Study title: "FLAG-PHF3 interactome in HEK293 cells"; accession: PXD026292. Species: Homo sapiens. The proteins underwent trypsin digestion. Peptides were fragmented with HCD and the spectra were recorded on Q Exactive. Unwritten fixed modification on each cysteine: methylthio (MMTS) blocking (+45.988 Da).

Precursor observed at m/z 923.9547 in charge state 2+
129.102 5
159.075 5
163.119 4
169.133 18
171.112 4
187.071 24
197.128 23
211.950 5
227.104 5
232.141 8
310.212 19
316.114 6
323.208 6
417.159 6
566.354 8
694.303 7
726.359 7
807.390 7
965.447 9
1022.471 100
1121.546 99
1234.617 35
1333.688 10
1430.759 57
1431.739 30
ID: GEETPVIVGSALCALEGR
Estimated confidence: 99%
Molecular formula: C77H131N21O27S2; Mass error: -0.9 ppm; Cleavages seen: 11 of 17; From protein: Elongation factor Tu, mitochondrial (TUFM, P49411); Observed mass: 1845.895 Da; Order not shown by the fragments: G1-E2, S10-A11, C13-E16, G17-R18
Annotated peaks:
129.102 5 none
159.075 5 a2
163.119 4 none
169.133 18 PV-CO internal
171.112 4 none
187.071 24 b2
197.128 23 PV internal
211.950 5 none
227.104 5 none
232.141 8 y2
310.212 19 PVI internal
316.114 6 b3
323.208 6 none
417.159 6 b4
566.354 8 none
694.303 7 y6
726.359 7 b7
807.390 7 y7
965.447 9 y9
1022.471 100 y10
1121.546 99 y11
1234.617 35 y12
1333.688 10 y13
1430.759 57 y14
1431.739 30 none